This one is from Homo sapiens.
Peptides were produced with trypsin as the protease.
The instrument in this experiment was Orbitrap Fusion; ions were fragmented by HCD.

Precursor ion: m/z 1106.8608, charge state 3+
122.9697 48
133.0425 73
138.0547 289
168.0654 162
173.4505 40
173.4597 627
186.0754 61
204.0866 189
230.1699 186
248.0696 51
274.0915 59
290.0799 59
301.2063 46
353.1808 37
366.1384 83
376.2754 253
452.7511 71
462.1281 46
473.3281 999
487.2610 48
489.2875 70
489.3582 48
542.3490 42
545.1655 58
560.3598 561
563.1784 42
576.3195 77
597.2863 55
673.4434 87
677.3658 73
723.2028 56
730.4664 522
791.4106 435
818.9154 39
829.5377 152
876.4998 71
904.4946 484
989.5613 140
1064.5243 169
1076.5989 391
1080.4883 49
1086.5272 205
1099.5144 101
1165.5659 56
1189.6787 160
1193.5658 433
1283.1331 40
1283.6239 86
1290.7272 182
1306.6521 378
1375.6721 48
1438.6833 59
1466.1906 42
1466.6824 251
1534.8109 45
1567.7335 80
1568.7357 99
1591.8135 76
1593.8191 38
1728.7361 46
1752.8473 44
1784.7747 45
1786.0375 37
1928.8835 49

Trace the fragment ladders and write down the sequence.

Precursor record: m/z 1106.8608 | charge 3+ | neutral mass 3317.561 Da.

Here is the y series, read from the C-terminus and starting from water plus a proton (19.018):
y1 376.2754: +357.2576 = K(+229.16)
y2 473.3281: +97.0527 = P
y3 560.3598: +87.0317 = S
y4 673.4434: +113.0836 = L/I
y5 730.4664: +57.0230 = G
y6 829.5377: +99.0713 = V
y7 989.5613: +160.0236 = C(+57.02)
y8 1076.5989: +87.0376 = S
y9 1189.6787: +113.0798 = L/I
y10 1290.7272: +101.0485 = T
y12 1534.8109: +244.0837 = a gap that may be D + E, or M(+15.99) + P (this step gives no order)
y13 1591.8135: +57.0026 = G
End of the y ladder to MH+: 1726.75 = an unread stretch

b series, reading in from the N-terminus, initial value a proton (1.007):
b1 301.2063: +300.1990 = A with the terminal +229.16
b3 489.2875: +188.0812 = a gap that may be G + M, or S + T (this step gives no order)
b4 576.3195: +87.0320 = S
b5 677.3658: +101.0463 = T
b6 791.4106: +114.0448 = N
b7 904.4946: +113.0840 = L/I
b8 1064.5243: +160.0297 = C(+57.02)
b9 1193.5658: +129.0415 = E
b10 1306.6521: +113.0863 = L/I
b11 1466.6824: +160.0303 = C(+57.02)
b12 1567.7335: +101.0511 = T
b14 1784.7747: +217.0412 = a gap that may be C(+57.02) + G (this step gives no order)

Between the cleavages of b 1567.7335 and y 1591.8135, by the precursor mass: 160.03 = C(+57.02)

These steps get as far as (tmt)-A<188.0812>STNLC(cam)ELC(cam)TC(cam)G<244.0837>TLSC(cam)VGLSPK(tmt), leaving the gaps open. L stands for leucine or isoleucine, which have the same mass.

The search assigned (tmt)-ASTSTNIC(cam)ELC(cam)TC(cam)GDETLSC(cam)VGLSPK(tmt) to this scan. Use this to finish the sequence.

188.0812 = ST (calculated 188.080)
244.0837 = DE (calculated 244.070)
The whole peptide comes to 3317.565 Da, against 3317.561 measured.

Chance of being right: 0.99
Explained peaks:
  376.2754 y1
  473.3281 y2
  560.3598 y3
  673.4434 y4
  730.4664 y5
  829.5377 y6
  989.5613 y7
  1076.5989 y8
  1189.6787 y9
  1290.7272 y10
  1534.8109 y12
  1591.8135 y13
  301.2063 b1
  489.2875 b3
  576.3195 b4
  677.3658 b5
  791.4106 b6
  904.4946 b7
  1064.5243 b8
  1193.5658 b9
  1306.6521 b10
  1466.6824 b11
  1567.7335 b12
  1784.7747 b14
  542.3490 y3-H2O
  876.4998 a7
  1165.5659 a9
  1438.6833 a11
  248.0696 internal SC(cam)
  290.0799 internal C(cam)E
  462.1281 internal C(cam)GDE
  133.0425 C(cam) immonium
  230.1699 cleaved tag
  1568.7357 b12 iso1